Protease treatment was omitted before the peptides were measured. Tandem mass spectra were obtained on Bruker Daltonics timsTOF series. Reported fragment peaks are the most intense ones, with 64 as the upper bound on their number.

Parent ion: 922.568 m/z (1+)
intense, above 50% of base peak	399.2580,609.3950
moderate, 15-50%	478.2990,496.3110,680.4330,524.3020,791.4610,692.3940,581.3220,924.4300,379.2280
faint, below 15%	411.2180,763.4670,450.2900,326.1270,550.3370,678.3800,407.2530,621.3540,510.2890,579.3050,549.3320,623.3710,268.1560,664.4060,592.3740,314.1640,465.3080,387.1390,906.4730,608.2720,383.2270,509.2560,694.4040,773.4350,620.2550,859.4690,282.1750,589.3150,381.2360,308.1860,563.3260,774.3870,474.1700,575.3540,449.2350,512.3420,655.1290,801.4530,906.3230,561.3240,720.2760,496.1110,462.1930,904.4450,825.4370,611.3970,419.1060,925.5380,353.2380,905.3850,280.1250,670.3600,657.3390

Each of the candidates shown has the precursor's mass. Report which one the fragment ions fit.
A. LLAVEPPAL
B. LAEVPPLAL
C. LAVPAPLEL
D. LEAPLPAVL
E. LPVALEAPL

Which one? D, LEAPLPAVL. Matched ions (b and y): 2 for A, 4 for B, 3 for C, 10 for D and 4 for E.

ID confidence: 90%
Explained peaks: 282.1750 -> internal-APL; 314.1640 -> b3; 379.2280 -> internal-APLP; 383.2270 -> a4; 399.2580 -> y4; 411.2180 -> b4; 478.2990 -> internal-PLPAV; 496.3110 -> a5; 512.3420 -> y5; 524.3020 -> b5; 609.3950 -> y6; 621.3540 -> b6; 664.4060 -> a7; 680.4330 -> y7; 692.3940 -> b7; 763.4670 -> a8; 773.4350 -> b8-H2O; 791.4610 -> b8